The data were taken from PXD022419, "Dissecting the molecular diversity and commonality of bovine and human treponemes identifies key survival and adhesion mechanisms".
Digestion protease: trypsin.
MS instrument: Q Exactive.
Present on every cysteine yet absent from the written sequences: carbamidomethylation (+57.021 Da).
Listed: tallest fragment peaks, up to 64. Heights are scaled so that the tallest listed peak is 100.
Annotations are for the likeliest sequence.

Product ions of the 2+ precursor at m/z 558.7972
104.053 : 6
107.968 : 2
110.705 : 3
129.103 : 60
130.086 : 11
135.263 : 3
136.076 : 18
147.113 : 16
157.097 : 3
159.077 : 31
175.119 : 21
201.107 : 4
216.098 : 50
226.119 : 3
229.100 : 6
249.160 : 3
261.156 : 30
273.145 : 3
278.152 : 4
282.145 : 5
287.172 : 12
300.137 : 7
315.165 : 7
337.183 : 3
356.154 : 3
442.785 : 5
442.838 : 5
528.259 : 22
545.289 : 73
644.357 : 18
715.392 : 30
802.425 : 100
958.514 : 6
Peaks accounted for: y1 = 175.119 | y5 = 545.289 | y6 = 644.357 | y7 = 715.392 | y8 = 802.425 | y10 = 958.514 | b2 = 159.077 | b3 = 216.098 | b4 = 315.165 | y5-NH3 = 528.259 | a4 = 287.172 | internal GV-CO = 129.103 | internal GV = 157.097 | internal PM-CO = 201.107 | internal PM = 229.100 | internal PMA = 300.137 | imm(M) = 104.053
Assignment: SAGVSAVPMAAR
Estimated confidence: 99%
Alternatives: -
Mods: none
Molecular formula: C46H81N15O15S
Calculated monoisotopic mass: 1115.5757 Da
Intensity explained: 79%
Order not shown by the fragments: S1-A2, P8-A11